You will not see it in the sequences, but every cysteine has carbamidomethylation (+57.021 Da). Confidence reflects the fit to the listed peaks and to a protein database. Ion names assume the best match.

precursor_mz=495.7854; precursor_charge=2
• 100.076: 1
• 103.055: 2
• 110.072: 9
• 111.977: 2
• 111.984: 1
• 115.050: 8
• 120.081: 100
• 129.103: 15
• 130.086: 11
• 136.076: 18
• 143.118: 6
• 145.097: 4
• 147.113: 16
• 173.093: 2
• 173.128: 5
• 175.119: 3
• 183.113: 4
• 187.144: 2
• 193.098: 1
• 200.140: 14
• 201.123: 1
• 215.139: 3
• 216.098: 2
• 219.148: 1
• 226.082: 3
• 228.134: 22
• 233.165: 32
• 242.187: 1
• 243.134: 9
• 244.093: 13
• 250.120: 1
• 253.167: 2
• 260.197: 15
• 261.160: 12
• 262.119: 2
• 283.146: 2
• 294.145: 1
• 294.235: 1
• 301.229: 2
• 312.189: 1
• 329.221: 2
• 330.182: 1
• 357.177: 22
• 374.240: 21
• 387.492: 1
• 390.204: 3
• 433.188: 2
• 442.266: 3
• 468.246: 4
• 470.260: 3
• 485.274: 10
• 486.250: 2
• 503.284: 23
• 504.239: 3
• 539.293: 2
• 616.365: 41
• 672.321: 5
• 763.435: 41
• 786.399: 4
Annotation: y1 (147.11) | y2 (260.20) | y3 (374.24) | y4 (503.28) | y5 (616.37) | y6 (763.44) | b2 (115.05) | b3 (228.13) | y1-H2O (129.10) | y1-NH3 (130.09) | y2-H2O (242.19) | y4-H2O (485.27) | a3 (200.14) | int. LE-CO (215.14) | int. EN-CO (216.10) | int. EN-H2O (226.08) | int. LF-CO (233.17) | int. LE (243.13) | int. EN (244.09) | int. LF (261.16) | int. LEN (357.18) | int. FLE (390.20) | int. LENL (470.26) | immonium F (120.08)
Top hit: GGLFLENLK (near certain)
Modifications: none; Precursor mass error: +1.7 ppm; Explained intensity: 81%; Backbone bonds with an ion: 7 of 8; Protein: Flagellar synthesis regulator FleN (TPE_0146, S5ZJD3); Residues: 173-181; Observed mass: 989.556 Da; Order taken from the database: none

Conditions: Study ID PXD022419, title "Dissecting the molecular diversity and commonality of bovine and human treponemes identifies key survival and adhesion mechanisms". Sample conditions: organism: Treponema pedis; material: cell pellet. The protein sample was treated with trypsin for digestion. MS/MS acquired on Q Exactive.